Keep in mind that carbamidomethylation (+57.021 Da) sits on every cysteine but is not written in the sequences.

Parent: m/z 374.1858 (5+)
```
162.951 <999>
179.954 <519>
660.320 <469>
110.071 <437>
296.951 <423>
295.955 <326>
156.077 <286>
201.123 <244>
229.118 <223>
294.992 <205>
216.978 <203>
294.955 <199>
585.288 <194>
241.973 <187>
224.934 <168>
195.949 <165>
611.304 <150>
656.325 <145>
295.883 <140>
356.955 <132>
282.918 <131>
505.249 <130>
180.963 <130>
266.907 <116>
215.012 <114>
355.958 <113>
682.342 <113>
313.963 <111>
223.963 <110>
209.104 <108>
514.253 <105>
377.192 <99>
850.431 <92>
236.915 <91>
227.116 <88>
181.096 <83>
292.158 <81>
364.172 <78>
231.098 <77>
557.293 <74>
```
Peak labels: y(1) (156.077), y(2) (227.116), y(3) (364.172), y(6) (660.320), b(2) (229.118), y(2)-H2O (209.104), a(2) (201.123), int. PAHA (377.192), int. PAQHA (505.249), int. PAHAH (514.253), int. PAHAHA (585.288), int. PPAHAH (611.304), imm H (110.071)
Ranking: {"VEEPPPAHAHAAPAQHAH": 0.90}
Modifications: none | Chemical formula: C82H119N27O24 | Theoretical neutral mass: 1865.8921 Da | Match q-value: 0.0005 | From protein: Transcription factor BCFI isoform X1 (LOC118263184, A0A9R0CVT2) | Location: 465-482 | Organism: Spodoptera frugiperda | Precursor neutral mass: 1865.893 Da

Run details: Species listed for the study: Spodoptera frugiperda and Trichoplusia ni. Sample details: strain: Sf21; material: cells; extract: tryptic peptides, high pH reversed-phase prefractionated; method: MaxQuant Andromeda peak list, HCD FTMS. The protein sample was treated with trypsin for digestion. Fragments with a clear isotope pattern were recalculated as singly charged ions.